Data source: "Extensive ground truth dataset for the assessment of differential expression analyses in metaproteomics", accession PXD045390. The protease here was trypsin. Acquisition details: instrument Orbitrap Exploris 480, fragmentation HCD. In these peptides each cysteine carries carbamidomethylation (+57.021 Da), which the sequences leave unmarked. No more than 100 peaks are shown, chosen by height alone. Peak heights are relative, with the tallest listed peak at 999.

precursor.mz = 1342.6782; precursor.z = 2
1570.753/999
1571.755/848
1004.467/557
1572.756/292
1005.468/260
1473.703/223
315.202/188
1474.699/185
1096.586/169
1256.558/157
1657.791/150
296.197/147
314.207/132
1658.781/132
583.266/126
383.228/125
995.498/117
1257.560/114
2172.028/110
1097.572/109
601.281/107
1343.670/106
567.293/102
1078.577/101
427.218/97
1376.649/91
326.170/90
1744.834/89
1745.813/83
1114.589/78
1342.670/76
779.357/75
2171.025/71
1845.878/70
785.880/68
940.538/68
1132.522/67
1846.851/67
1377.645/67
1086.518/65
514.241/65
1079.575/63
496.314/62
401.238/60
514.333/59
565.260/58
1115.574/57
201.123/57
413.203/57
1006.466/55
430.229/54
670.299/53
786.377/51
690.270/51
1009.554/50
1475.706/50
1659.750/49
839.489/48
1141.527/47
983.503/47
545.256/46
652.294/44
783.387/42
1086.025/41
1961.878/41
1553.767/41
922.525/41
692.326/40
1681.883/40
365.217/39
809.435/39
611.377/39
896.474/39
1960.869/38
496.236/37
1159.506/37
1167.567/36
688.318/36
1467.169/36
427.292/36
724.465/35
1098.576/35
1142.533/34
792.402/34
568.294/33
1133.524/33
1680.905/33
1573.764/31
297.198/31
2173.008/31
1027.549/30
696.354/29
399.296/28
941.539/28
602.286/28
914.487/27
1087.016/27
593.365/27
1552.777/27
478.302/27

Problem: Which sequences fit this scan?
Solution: ISLLSPLDTSSPPPFQPQSFDDPAK
Match probability: 0.99
Next best: -

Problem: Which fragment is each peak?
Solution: y3 (315.202), y4 (430.229), y5 (545.256), y6 (692.326), y7 (779.357), y9 (1004.467), y10 (1132.522), y12 (1376.649), y13 (1473.703), y14 (1570.753), y14++ (785.880), y15 (1657.791), y16 (1744.834), y17 (1845.878), y18 (1960.869), y20 (2171.025), y20++ (1086.025), b2 (201.123), b3 (314.207), b4 (427.292), b6 (611.377), b7 (724.465), b8 (839.489), b9 (940.538), b11 (1114.589), b16 (1680.905), y4-NH3 (413.203), b3-H2O (296.197), b5-H2O (496.314), b6-H2O (593.365), b9-H2O (922.525), b10-H2O (1009.554), b11-H2O (1096.586), a4 (399.296), parent++ (1342.670), internal-PLD (326.170), internal-SLLS (401.238), internal-PLDT (427.218), internal-PPPFQ (567.293), internal-PLDTSS (601.281), internal-PQSFDD (690.270), b3-H2O isotope (297.198), internal-PPPFQ isotope (568.294), internal-PLDTSS isotope (602.286), y14++ isotope (786.377), b9 isotope (941.539), y9 isotope (1005.468), y9 2nd isotope (1006.466), y20++ isotope (1086.518), y20++ 2nd isotope (1087.016), y10 isotope (1133.524), y12 isotope (1377.645), y13 isotope (1474.699), y13 2nd isotope (1475.706), y14 isotope (1571.755), y14 2nd isotope (1572.756), y14 3rd isotope (1573.764), y15 isotope (1658.781), y18 isotope (1961.878), y20 isotope (2172.028)